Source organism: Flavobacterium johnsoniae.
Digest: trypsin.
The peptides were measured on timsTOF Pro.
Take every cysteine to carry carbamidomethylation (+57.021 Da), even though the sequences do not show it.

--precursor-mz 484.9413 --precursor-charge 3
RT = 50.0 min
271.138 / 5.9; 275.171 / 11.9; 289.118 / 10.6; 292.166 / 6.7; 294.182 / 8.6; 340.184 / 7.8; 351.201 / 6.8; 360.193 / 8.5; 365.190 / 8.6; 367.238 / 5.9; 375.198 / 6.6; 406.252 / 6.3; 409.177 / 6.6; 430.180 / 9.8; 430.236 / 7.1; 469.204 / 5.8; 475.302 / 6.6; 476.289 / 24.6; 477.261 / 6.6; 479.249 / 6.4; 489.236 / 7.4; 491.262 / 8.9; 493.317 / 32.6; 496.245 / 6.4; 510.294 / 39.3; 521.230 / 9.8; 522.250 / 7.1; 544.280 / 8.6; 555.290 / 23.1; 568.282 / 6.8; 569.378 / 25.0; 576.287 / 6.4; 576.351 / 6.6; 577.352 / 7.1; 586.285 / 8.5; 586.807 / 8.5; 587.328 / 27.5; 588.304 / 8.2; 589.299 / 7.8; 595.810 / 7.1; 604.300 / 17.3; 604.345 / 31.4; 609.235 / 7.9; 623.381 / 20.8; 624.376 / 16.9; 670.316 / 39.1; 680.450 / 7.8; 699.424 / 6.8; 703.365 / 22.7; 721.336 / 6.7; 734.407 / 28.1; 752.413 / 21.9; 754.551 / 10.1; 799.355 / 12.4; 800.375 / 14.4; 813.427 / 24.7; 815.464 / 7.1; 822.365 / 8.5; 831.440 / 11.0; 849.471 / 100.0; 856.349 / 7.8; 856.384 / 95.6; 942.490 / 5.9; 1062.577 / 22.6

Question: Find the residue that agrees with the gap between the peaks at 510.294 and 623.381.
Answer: The peaks are 113.087 apart, matching leucine or isoleucine (L/I) with residue mass 113.084.

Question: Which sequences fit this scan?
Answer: KYALQPEITYVK (99%)

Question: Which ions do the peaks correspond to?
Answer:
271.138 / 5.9 [unassigned]; 275.171 / 11.9 [unassigned]; 289.118 / 10.6 [unassigned]; 292.166 / 6.7 [b2]; 294.182 / 8.6 [unassigned]; 340.184 / 7.8 [unassigned]; 351.201 / 6.8 [b6++]; 360.193 / 8.5 [unassigned]; 365.190 / 8.6 [unassigned]; 367.238 / 5.9 [unassigned]; 375.198 / 6.6 [unassigned]; 406.252 / 6.3 [unassigned]; 409.177 / 6.6 [unassigned]; 430.180 / 9.8 [unassigned]; 430.236 / 7.1 [unassigned]; 469.204 / 5.8 [unassigned]; 475.302 / 6.6 [unassigned]; 476.289 / 24.6 [b4]; 477.261 / 6.6 [unassigned]; 479.249 / 6.4 [unassigned]; 489.236 / 7.4 [unassigned]; 491.262 / 8.9 [unassigned]; 493.317 / 32.6 [unassigned]; 496.245 / 6.4 [unassigned]; 510.294 / 39.3 [y4]; 521.230 / 9.8 [unassigned]; 522.250 / 7.1 [unassigned]; 544.280 / 8.6 [unassigned]; 555.290 / 23.1 [unassigned]; 568.282 / 6.8 [unassigned]; 569.378 / 25.0 [unassigned]; 576.287 / 6.4 [unassigned]; 576.351 / 6.6 [a5]; 577.352 / 7.1 [unassigned]; 586.285 / 8.5 [unassigned]; 586.807 / 8.5 [unassigned]; 587.328 / 27.5 [b5-NH3]; 588.304 / 8.2 [unassigned]; 589.299 / 7.8 [unassigned]; 595.810 / 7.1 [b10-NH3++]; 604.300 / 17.3 [internal PEITY]; 604.345 / 31.4 [b5]; 609.235 / 7.9 [unassigned]; 623.381 / 20.8 [y5]; 624.376 / 16.9 [unassigned]; 670.316 / 39.1 [unassigned]; 680.450 / 7.8 [unassigned]; 699.424 / 6.8 [unassigned]; 703.365 / 22.7 [internal PEITYV]; 721.336 / 6.7 [unassigned]; 734.407 / 28.1 [y6-H2O]; 752.413 / 21.9 [y6]; 754.551 / 10.1 [unassigned]; 799.355 / 12.4 [unassigned]; 800.375 / 14.4 [unassigned]; 813.427 / 24.7 [b7-NH3]; 815.464 / 7.1 [unassigned]; 822.365 / 8.5 [unassigned]; 831.440 / 11.0 [unassigned]; 849.471 / 100.0 [y7]; 856.349 / 7.8 [unassigned]; 856.384 / 95.6 [unassigned]; 942.490 / 5.9 [unassigned]; 1062.577 / 22.6 [unassigned]

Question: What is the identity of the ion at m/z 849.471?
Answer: The peak at m/z 849.471 is the ion y7, which here means the last 7 residues (PEITYVK), charge 1+.